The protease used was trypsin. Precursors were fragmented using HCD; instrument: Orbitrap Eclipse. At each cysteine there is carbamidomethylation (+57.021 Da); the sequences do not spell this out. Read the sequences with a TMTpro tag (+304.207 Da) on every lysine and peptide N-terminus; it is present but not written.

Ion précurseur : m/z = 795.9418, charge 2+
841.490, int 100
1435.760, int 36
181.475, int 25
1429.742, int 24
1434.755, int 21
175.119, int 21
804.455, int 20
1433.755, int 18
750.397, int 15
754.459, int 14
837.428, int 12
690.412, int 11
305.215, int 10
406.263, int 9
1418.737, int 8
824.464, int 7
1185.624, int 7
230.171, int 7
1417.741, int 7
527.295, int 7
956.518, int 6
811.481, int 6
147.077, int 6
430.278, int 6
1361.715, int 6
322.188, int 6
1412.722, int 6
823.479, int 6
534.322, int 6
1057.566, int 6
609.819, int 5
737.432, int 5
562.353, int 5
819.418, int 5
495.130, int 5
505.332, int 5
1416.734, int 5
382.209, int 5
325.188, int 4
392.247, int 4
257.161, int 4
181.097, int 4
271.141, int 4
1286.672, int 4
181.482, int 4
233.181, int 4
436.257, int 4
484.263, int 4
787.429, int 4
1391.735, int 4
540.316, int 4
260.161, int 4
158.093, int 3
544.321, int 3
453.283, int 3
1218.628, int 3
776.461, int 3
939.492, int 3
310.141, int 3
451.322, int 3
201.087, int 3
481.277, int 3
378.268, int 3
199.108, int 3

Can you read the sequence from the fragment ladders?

The precursor is at m/z 795.9418, its charge is 2+, and its neutral mass is 1589.869 Da.

y series, read from the C-terminus, starting from water plus a proton (19.018):
y1 175.119: +156.101 = R
y? 430.278: +255.159 = perhaps R + V (order unknown)
y? 544.321: +114.043 = N
y? 754.459: +210.138 = perhaps L/I + P (order unknown)
y? 841.490: +87.031 = S
y? 956.518: +115.028 = D
y? 1057.566: +101.048 = T
y? 1185.624: +128.058 = Q
Difference between MH+ and the last y ion: 405.25 = T with the terminal +304.21

b series, read from the N-terminus, starting from a proton (1.007):
b1 406.263: +405.256 = T with the terminal +304.21
b2 534.322: +128.059 = Q
b4 750.397: +216.075 = perhaps D + T, or E + S (order unknown)
b5 837.428: +87.031 = S
b? 1218.628: +381.200 = an open gap
From the last b ion up to MH+ less water: 354.24 = an open gap

Joining the ladders at b 1218.628 and y 430.278: 57.02 = G
Joining the ladders at b 1218.628 and y 175.119: 198.14 = maybe V + V

From these steps alone: TQTDS[210.138 Da]NG[198.14 Da]R.

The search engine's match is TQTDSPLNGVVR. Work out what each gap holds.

- PL: calculated 210.137, observed 210.138
- VV: calculated 198.137, observed 198.14
The peptide's calculated mass is 1589.870 Da.

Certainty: 99%
Fragment annotation: 158.093 y1-NH3, 175.119 y1, 257.161 y2-NH3, 271.141 internal-NGV, 305.215 tag ion, 325.188 internal-PLN, 378.268 a1, 382.209 internal-PLNG, 406.263 b1, 430.278 y4, 481.277 internal-PLNGV, 527.295 y5-NH3, 534.322 b2, 544.321 y5, 737.432 y7-NH3, 750.397 b4, 754.459 y7, 787.429 precursor-NH3^2+, 819.418 b5-H2O, 823.479 y8-H2O, 824.464 y8-NH3, 837.428 b5, 841.490 y8, 939.492 y9-NH3, 956.518 y9, 1057.566 y10, 1185.624 y11, 1218.628 b9